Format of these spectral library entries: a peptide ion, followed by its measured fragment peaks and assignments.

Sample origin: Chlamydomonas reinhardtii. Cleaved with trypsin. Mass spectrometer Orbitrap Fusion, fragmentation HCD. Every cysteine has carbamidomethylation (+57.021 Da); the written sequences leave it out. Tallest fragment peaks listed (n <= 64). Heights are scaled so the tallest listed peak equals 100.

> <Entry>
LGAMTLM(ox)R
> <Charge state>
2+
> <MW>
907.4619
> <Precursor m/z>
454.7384
> 104.053   4 (imm(M))
> 120.081   9
> 127.086   8
> 129.102   6
> 130.086   5
> 136.075   11
> 143.118   19 (a2)
> 147.113   7
> 171.113   50 (b2)
> 173.482   68
> 175.090   7
> 175.119   16 (y1)
> 197.128   6
> 215.085   5
> 242.150   29 (b3)
> 260.195   4
> 261.159   6
> 274.103   5
> 297.192   12
> 316.237   4
> 322.154   9 (y2)
> 324.179   10
> 325.160   3 (y5-18(2+))
> 334.167   5 (y5(2+))
> 341.993   4
> 354.213   4
> 360.680   8 (y6-18(2+))
> 371.240   12 (y3-64)
> 373.713   6
> 378.133   6
> 381.175   4
> 389.190   4 (y7-18(2+))
> 391.979   3
> 402.245   3
> 417.731   4
> 432.404   4
> 435.238   12 (y3)
> 451.695   3
> 472.288   35 (y4-64)
> 515.782   4
> 516.307   3
> 536.286   61 (y4)
> 547.344   10
> 551.967   4
> 600.404   4
> 603.328   30 (y5-64)
> 616.986   4
> 620.336   9
> 622.335   3
> 634.377   5
> 651.416   4
> 667.326   35 (y5)
> 674.366   27 (y6-64)
> 676.807   4
> 731.387   100 (y7-64)
> 738.363   26 (y6)
> 750.408   4
> 795.385   75 (y7)
> 807.428   5
> 809.367   4
> 874.867   3
> 911.715   4
> 913.793   4
> 916.923   4
Conf.: 0.99

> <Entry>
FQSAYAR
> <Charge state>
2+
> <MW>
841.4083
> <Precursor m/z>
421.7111
> 120.081   74 (imm(F))
> 136.076   12 (imm(Y))
> 150.770   8
> 150.775   8
> 150.779   14
> 150.784   24
> 150.789   11
> 150.793   8
> 150.803   7
> 157.108   7 (y1-18)
> 158.092   9 (y1-17)
> 165.102   41
> 172.987   6
> 173.479   30
> 173.484   47
> 175.119   25 (y1)
> 186.091   7
> 190.471   6
> 195.897   6
> 210.025   26
> 211.009   60
> 214.616   6
> 219.243   6
> 241.039   6
> 242.081   6
> 246.156   9 (y2)
> 259.107   6 (b2-17)
> 267.065   7
> 268.946   6
> 270.156   6
> 270.926   7
> 318.517   7
> 323.355   6
> 334.200   6
> 339.171   11 (y6-18(2+))
> 354.282   6
> 354.298   7
> 360.706   6
> 388.274   6
> 394.875   6
> 396.401   6
> 398.285   7
> 434.972   7
> 451.098   7
> 452.826   6
> 453.292   8
> 454.127   7
> 480.255   13 (y4)
> 503.257   8
> 527.507   6
> 545.315   6
> 551.919   7
> 556.803   6
> 567.288   100 (y5)
> 591.810   6
> 665.101   7
> 673.634   6
> 678.318   25 (y6-17)
> 679.517   6
> 695.346   14 (y6)
> 715.169   6
> 785.709   6
> 801.377   7
> 820.914   6
Conf.: 0.99

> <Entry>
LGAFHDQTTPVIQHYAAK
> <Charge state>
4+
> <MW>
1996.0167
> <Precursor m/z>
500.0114
> 110.071   11 (imm(H))
> 129.102   13 (y1-18)
> 130.086   7 (y1-17)
> 136.076   7 (imm(Y))
> 143.118   16 (a2)
> 147.113   16 (y1)
> 169.134   22
> 171.113   14 (b2)
> 173.482   100
> 175.119   12
> 185.165   53
> 197.128   14
> 201.123   12 (y2-17)
> 213.160   35
> 229.118   8
> 240.097   7
> 246.156   17
> 246.181   7
> 286.176   17
> 289.187   7 (y3)
> 300.155   10
> 355.124   11
> 385.197   8
> 413.239   8
> 414.271   44
> 420.685   18
> 439.230   10
> 458.235   49
> 472.288   8
> 474.230   43
> 490.780   12
> 513.340   17
> 513.790   31 (y9(2+))
> 518.268   25
> 528.220   11 (internal-FHDQ)
> 536.941   10 (y14(3+))
> 556.288   8
> 573.262   13
> 585.965   10 (y15(3+))
> 587.313   23
> 589.310   17 (y5)
> 609.643   9 (y16(3+))
> 613.976   7
> 614.311   9
> 616.642   7
> 628.652   31 (y17(3+))
> 628.985   39 (y17(3+) 13C)
> 686.347   17
> 699.357   9
> 700.343   8 (y6-17)
> 700.399   19
> 717.367   16 (y6)
> 739.315   7
> 741.452   11
> 770.383   13
> 785.415   52
> 822.352   7
> 830.452   31 (y7)
> 840.366   14
> 858.374   13
> 865.407   11
> 886.465   7
> 1026.573   21 (y9)
> 1054.493   11
Conf.: 0.99

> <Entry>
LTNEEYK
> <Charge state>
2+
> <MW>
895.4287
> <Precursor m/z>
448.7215
> 129.102   6 (y1-18)
> 129.290   6
> 142.123   10
> 147.113   10 (y1)
> 149.023   21
> 149.045   8
> 167.055   9
> 169.052   7
> 173.481   100
> 173.486   14
> 187.144   17 (a2)
> 195.841   6
> 215.139   10 (b2)
> 223.063   10
> 224.063   7
> 231.637   6
> 237.303   6
> 244.093   9
> 292.164   7 (y2-18)
> 310.176   21 (y2)
> 344.016   8
> 345.140   7
> 359.028   14
> 360.030   27
> 361.025   35
> 362.025   61
> 363.021   11
> 365.145   6
> 373.135   8
> 389.562   6
> 398.896   6
> 419.342   6
> 420.775   7
> 421.209   8 (y3-18)
> 430.091   9
> 432.087   9
> 465.027   6
> 481.400   6
> 485.122   6
> 491.939   6
> 514.649   6
> 543.420   6
> 548.524   6
> 568.260   7 (y4)
> 575.244   6
> 593.050   6
> 613.169   6
> 616.998   6
> 638.858   6
> 647.231   6
> 655.760   6
> 676.238   6
> 682.305   26 (y5)
> 733.381   6
> 734.369   6
> 748.505   6
> 756.063   7
> 760.469   6
> 783.354   25 (y6)
> 795.020   6
> 812.783   6
> 875.415   6
> 894.692   6
> 904.965   6
Conf.: 0.99

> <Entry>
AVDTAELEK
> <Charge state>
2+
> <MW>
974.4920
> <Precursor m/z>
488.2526
> 129.066   7
> 130.529   6
> 143.118   80 (a2)
> 147.113   10 (y1)
> 150.771   7
> 150.776   7
> 150.783   15
> 150.791   8
> 171.076   16
> 171.113   23 (b2)
> 173.482   83
> 175.119   15
> 187.108   7
> 189.087   19
> 201.087   7
> 201.123   11
> 217.082   32
> 246.180   7
> 257.120   7
> 258.144   8 (a3)
> 268.444   7
> 276.156   8 (y2)
> 297.119   7
> 311.170   9
> 360.795   7
> 389.239   11 (y3)
> 400.230   20
> 403.444   7
> 417.162   12 (internal-DTAE)
> 424.646   7
> 426.999   8
> 429.663   6
> 442.526   7
> 444.154   14
> 446.735   8
> 456.594   7
> 469.556   6
> 499.560   7
> 504.759   7
> 513.312   7
> 524.981   6
> 588.309   15
> 589.318   21 (y5)
> 601.579   8
> 645.331   100
> 660.351   6
> 690.367   25 (y6)
> 723.213   7
> 741.515   7
> 753.263   6
> 758.415   52
> 787.382   8 (y7-18)
> 802.461   8
> 805.393   92 (y7)
> 848.530   6
> 848.579   6
> 866.436   7
> 873.440   8
> 874.959   7
> 917.676   6
> 949.603   7
> 954.793   7
> 965.315   7
> 968.404   7
Conf.: 0.99